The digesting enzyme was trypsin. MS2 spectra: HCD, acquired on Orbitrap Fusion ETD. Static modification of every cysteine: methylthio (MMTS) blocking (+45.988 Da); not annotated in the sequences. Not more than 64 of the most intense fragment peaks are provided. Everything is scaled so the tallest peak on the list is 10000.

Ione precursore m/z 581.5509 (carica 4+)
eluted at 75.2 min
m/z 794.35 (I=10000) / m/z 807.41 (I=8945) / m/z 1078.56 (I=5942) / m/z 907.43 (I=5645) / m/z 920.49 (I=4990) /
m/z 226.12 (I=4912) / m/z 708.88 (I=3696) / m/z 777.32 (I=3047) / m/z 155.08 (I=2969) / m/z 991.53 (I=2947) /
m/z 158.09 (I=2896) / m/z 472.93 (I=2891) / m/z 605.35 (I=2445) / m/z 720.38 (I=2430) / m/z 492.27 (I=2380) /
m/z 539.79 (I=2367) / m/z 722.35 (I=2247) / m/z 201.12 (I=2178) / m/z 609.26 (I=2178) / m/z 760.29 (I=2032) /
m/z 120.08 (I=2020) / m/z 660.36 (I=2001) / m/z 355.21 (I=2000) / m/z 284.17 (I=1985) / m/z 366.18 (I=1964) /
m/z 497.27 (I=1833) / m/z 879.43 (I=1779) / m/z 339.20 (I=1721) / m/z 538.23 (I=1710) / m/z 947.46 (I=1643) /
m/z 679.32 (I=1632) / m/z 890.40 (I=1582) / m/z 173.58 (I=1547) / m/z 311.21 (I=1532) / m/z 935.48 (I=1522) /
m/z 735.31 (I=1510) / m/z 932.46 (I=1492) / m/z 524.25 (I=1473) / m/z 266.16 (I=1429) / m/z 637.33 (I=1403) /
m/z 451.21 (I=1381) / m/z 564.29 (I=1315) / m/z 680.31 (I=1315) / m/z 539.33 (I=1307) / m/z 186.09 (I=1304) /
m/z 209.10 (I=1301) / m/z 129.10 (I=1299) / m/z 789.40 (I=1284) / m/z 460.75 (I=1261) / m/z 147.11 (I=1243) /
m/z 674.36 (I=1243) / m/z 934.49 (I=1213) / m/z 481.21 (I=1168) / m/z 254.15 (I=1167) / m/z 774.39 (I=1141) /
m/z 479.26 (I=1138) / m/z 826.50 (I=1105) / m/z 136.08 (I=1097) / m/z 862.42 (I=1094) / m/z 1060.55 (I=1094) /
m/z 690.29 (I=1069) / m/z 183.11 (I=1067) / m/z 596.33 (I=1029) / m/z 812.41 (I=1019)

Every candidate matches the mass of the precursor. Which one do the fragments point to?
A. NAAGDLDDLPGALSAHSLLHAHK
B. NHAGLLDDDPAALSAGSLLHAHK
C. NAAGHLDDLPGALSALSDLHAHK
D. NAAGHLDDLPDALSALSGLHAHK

Answer: C
The counts of b and y ions that match are 6 for A, 5 for B, 22 for C and 14 for D.

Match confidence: very high
Annotation:
y1: 147.11
y2: 284.17
y3: 355.21
y4: 492.27
y5: 605.35
y6: 720.38
y7: 807.41
y8: 920.49
y8²⁺: 460.75
y9: 991.53
y10: 1078.56
y10²⁺: 539.79
y11²⁺: 596.33
y13²⁺: 660.36
y14²⁺: 708.88
y14³⁺: 472.93
b2: 186.09
b5: 451.21
b6: 564.29
b7: 679.32
b8: 794.35
b9: 907.43
y1-H2O: 129.10
y2-H2O: 266.16
y7-H2O: 789.40
y10-H2O: 1060.55
b8-NH3: 777.32
b9-NH3: 890.40
a2: 158.09
a9: 879.43
internal PG: 155.08
internal LS-H2O: 183.11
internal LS: 201.12
internal HA: 209.10
internal PGA: 226.12
internal LPGA: 339.20
internal HLD: 366.18
internal HLDD: 481.21
internal PGALSA: 497.27